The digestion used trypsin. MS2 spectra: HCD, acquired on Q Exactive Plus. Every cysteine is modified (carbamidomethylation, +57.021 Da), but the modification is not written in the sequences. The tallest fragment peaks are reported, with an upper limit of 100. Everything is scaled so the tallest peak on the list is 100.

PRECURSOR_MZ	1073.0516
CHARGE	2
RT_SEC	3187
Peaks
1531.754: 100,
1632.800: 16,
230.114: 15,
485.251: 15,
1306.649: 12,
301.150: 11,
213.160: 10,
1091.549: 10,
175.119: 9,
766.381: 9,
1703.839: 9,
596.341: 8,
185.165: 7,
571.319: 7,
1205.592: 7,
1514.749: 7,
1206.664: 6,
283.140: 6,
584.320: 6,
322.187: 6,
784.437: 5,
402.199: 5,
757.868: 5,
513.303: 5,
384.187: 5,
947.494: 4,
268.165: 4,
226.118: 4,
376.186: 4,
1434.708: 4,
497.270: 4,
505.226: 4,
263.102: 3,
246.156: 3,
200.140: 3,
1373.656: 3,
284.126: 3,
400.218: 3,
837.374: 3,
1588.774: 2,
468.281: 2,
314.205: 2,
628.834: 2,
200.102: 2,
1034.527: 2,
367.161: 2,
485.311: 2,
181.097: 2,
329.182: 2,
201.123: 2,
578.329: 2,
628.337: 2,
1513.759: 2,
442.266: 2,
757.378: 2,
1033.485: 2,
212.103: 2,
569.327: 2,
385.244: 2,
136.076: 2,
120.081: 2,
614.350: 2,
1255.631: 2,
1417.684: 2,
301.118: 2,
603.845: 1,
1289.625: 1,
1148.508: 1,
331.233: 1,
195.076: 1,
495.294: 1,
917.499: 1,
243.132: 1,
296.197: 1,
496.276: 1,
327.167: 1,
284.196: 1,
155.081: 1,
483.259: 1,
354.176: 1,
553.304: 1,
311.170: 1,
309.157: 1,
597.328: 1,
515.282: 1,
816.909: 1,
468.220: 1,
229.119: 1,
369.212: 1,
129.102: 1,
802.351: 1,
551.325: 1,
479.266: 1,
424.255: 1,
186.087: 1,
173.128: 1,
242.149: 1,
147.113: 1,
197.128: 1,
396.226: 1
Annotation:
175.119	y1+
322.187	y2+
485.251	y3+
584.320	y4+
784.437	y6+
947.494	y7+
1034.527	y8+
1091.549	y9+
1205.592	y10+
1306.649	y11+
1434.708	y12+
1531.754	y13+
766.381	y13++
1632.800	y14+
816.909	y14++
1703.839	y15+
213.160	b2+
314.205	b3+
442.266	b4+
513.303	b5+
614.350	b6+
468.220	y3-NH3+
1289.625	y11-NH3+
1417.684	y12-NH3+
1513.759	y13-H2O+
757.378	y13-H2O++
757.868	y13-NH3++
296.197	b3-H2O+
424.255	b4-H2O+
495.294	b5-H2O+
496.276	b5-NH3+
596.341	b6-H2O+
597.328	b6-NH3+
185.165	a2+
485.311	a5+
173.128	internal-VT-CO
200.102	internal-QA
201.123	internal-VT
212.103	internal-TQ-H2O
226.118	internal-PQ
230.114	internal-TQ
283.140	internal-TQA-H2O
301.150	internal-TQA
309.157	internal-TPQ-H2O
311.170	internal-VTQ-H2O
327.167	internal-TPQ
329.182	internal-VTQ
400.218	internal-VTQA
402.199	internal-TQAT
120.081	F immonium
136.076	Y immonium
Peptide: LVTQATPQTNGSYSLVYFR (99%)
Theoretical neutral mass: 2144.0902 Da | Bonds covered: 16 of 18 | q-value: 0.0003 | Precursor neutral mass: 2144.089 Da | Residues the ladder does not order: L1-V2, S14-L15